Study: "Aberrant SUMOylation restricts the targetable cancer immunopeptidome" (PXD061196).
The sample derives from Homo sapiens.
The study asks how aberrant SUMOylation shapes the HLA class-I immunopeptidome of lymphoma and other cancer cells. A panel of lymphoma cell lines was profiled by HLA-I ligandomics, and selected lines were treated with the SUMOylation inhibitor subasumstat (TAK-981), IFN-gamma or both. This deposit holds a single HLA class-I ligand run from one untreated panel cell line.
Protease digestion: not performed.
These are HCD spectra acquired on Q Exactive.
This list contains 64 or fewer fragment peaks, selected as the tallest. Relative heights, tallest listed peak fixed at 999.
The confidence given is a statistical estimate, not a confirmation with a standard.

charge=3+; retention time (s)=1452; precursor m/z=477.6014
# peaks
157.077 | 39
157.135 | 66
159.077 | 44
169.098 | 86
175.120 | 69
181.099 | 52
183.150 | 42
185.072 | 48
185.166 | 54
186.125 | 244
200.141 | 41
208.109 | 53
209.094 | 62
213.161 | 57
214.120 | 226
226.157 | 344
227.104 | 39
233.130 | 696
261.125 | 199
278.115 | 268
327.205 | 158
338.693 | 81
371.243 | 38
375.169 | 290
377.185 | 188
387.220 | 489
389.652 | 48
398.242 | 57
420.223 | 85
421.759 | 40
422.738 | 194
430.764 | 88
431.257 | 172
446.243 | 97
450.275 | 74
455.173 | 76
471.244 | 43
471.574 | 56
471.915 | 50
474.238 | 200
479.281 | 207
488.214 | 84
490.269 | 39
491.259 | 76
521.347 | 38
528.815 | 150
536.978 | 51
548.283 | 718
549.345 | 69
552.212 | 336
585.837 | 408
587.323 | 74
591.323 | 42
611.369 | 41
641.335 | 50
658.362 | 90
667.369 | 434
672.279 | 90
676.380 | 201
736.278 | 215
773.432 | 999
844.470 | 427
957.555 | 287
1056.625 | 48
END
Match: PYNVLAPKGASGTR, very high
PTMs: none
Share of listed intensity explained: 80%
Protein match: Cytochrome c oxidase subunit 5B, mitochondrial (COX5B, P10606)
Protein positions: 61-74
Species: Homo sapiens
Measured neutral mass: 1429.782 Da
Marked peaks:
- 175.120: y1
- 420.223: y4
- 491.259: y5
- 548.283: y6
- 676.380: y7
- 338.693: y7^2
- 773.432: y8
- 387.220: y8^2
- 844.470: y9
- 422.738: y9^2
- 957.555: y10
- 479.281: y10^2
- 1056.625: y11
- 528.815: y11^2
- 585.837: y12^2
- 667.369: y13^2
- 261.125: b2
- 375.169: b3
- 474.238: b4
- 587.323: b5
- 658.362: b6
- 641.335: b6-NH3
- 233.130: a2
- 446.243: a4
- 159.077: internal AS
- 169.098: internal AP
- 185.166: internal VL-CO
- 186.125: internal KG
- 213.161: internal VL
- 214.120: internal NV
- 226.157: internal PK
- 278.115: internal YN
- 327.205: internal NVL
- 377.185: internal YNV
- 398.242: internal NVLA
- 490.269: internal YNVL